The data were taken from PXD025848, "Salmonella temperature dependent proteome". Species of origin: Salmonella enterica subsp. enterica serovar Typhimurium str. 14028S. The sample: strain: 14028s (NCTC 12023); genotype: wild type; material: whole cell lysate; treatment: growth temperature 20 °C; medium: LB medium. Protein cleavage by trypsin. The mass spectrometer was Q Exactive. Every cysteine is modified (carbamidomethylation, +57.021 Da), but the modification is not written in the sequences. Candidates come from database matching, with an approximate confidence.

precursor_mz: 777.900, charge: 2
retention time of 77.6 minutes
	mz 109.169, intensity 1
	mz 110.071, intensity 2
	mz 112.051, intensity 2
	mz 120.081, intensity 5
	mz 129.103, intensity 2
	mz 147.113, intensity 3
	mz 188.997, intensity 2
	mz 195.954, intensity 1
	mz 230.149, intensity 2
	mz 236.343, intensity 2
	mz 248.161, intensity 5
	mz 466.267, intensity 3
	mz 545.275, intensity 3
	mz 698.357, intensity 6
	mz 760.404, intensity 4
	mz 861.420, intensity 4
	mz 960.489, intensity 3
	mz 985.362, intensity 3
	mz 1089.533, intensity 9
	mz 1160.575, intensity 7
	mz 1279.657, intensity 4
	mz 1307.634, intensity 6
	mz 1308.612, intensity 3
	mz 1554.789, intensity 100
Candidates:
  AARVNADYVEAFTK (99%)
PTMs: none | Chemical formula: C69H107N19O22 | Matched intensity: 87% | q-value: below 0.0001 | Measured neutral mass: 1553.785 Da | Order not fixed by the main ion series: A1-D7
Ions assigned:
imm(F) 120.081
y1-H2O 129.103
y1 147.113
y2-H2O 230.149
y2 248.161
y4 466.267
b10^2 545.275
b7 698.357
b8 861.420
b9 960.489
b10 1089.533
b11 1160.575
b12 1307.634
precursor 1554.789